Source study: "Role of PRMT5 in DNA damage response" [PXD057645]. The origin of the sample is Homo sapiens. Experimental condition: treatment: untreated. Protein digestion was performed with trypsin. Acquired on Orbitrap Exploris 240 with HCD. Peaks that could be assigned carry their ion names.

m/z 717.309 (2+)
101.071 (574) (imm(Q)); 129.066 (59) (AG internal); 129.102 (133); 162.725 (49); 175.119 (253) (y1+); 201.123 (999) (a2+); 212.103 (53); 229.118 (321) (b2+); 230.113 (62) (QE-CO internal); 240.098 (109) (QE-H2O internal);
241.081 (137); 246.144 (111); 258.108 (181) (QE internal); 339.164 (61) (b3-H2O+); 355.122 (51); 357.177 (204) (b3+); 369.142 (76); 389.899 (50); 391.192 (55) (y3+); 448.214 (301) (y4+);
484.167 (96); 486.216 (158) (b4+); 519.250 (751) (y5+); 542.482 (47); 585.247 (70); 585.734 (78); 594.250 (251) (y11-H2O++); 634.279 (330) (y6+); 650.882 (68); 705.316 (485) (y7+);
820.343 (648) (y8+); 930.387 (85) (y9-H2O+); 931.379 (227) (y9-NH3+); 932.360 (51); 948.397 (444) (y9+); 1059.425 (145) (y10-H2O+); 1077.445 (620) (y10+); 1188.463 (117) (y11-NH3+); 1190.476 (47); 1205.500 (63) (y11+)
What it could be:
  DLQEQDADAGSER | secure, 99%
PTMs: none
Molecular formula: C55H88N18O27
Calculated mass: 1432.6066 Da
Share of listed intensity explained: 87%
From protein: Putative ATP-dependent RNA helicase DHX57 (DHX57, Q6P158)
Protein positions: 117-129